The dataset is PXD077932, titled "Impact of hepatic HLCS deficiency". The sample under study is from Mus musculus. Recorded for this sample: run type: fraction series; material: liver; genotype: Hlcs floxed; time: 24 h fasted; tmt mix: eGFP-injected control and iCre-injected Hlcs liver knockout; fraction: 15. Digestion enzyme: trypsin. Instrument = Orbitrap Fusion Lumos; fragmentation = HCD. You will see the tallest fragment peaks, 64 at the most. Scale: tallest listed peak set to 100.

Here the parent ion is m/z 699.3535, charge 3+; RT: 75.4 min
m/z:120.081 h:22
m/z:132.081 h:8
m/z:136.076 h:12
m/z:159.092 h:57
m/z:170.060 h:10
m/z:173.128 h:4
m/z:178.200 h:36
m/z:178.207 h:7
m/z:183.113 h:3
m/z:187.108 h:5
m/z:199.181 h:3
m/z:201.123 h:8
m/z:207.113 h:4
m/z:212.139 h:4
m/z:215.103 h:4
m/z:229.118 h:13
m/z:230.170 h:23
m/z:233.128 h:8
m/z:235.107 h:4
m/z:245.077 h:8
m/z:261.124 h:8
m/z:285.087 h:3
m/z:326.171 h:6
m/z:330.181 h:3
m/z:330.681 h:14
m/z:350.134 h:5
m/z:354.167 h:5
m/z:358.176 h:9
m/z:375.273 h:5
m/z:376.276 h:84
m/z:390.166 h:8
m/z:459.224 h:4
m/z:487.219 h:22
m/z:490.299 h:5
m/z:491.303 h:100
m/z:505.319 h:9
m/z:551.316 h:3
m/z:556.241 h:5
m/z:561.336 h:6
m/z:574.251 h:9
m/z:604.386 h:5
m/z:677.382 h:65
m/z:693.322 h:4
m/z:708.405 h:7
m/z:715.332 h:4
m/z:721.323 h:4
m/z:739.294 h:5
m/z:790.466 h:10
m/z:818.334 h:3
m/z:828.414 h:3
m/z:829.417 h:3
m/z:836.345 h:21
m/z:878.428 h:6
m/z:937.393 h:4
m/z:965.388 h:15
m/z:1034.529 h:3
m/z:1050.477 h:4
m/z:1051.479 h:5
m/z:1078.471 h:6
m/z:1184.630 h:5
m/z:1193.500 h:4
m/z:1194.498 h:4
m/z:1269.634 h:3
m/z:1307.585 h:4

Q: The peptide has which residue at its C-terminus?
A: Lysine, K.

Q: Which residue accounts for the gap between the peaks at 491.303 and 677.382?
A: Peak-to-peak difference 186.079; matches tryptophan (W), residue mass 186.079.

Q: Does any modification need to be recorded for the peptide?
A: Yes, the peptide has a TMT 6/10/11-plex tag on K15.

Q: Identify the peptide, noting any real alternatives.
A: LDLPPYESFDELWDK(tmt)
Match confidence: 99%

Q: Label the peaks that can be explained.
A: 376.276 -> y1, 491.303 -> y2, 677.382 -> y3, 790.466 -> y4, 1034.529 -> y6, 229.118 -> b2, 828.414 -> b7, 330.681 -> y3-NH3++, 201.123 -> a2, 207.113 -> internal SF-CO, 233.128 -> internal PY-CO, 235.107 -> internal SF, 245.077 -> internal DE, 261.124 -> internal PY, 326.171 -> internal DLP, 350.134 -> internal SFD, 358.176 -> internal PPY, 390.166 -> internal PYE, 487.219 -> internal PPYE, 574.251 -> internal PPYES, 721.323 -> internal PPYESF, 739.294 -> internal PYESFD, 120.081 -> Imm-F, 136.076 -> Imm-Y, 159.092 -> Imm-W, 230.170 -> tag ion, 829.417 -> b7 isotope